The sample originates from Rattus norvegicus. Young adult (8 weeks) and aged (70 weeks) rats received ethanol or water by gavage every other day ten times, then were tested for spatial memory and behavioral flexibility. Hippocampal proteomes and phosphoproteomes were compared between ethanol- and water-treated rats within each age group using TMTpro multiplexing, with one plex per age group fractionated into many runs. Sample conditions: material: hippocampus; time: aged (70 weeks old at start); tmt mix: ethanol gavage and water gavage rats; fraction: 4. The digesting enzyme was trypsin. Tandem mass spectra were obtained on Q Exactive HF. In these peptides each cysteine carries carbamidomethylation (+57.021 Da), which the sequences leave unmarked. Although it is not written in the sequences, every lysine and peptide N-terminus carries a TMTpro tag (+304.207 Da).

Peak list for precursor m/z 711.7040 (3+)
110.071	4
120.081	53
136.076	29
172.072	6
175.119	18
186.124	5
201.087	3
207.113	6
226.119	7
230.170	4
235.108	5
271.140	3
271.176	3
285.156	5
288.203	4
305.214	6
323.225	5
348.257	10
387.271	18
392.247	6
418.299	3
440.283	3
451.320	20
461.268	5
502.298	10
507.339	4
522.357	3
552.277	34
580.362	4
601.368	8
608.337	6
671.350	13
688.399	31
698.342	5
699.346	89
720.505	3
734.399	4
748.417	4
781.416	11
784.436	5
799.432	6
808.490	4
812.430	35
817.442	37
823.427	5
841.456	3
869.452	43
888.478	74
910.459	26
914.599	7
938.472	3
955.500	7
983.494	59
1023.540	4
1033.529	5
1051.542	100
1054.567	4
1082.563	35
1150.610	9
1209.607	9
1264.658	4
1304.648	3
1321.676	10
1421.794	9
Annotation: y1+ at 175.119; y2+ at 288.203; y3+ at 387.271; y4+ at 502.298; y5+ at 601.368; y6+ at 688.399; y7+ at 817.442; y8+ at 888.478; y9+ at 1051.542; y10+ at 1150.610; y11+ at 1264.658; y12+ at 1321.676; b1+ at 392.247; b2+ at 552.277; b3+ at 699.346; b4+ at 812.430; b5+ at 869.452; b6+ at 983.494; b7+ at 1082.563; y2-NH3+ at 271.176; y7-H2O+ at 799.432; y9-H2O+ at 1033.529; y12-NH3+ at 1304.648; a3+ at 671.350; a4+ at 784.436; a5+ at 841.456; a6+ at 955.500; a7+ at 1054.567; int(GN) at 172.072; int(AE) at 201.087; int(YA-CO) at 207.113; int(YA) at 235.108; int(GNV) at 271.140; int(LGN) at 285.156; immonium F at 120.081; immonium Y at 136.076; intact tag at 305.214
Putative IDs:
* SCFLGNVYAESVDVIR (50%)
* SCFLGNVYAESVDVLR (50%)
Precursor neutral mass: 2132.090 Da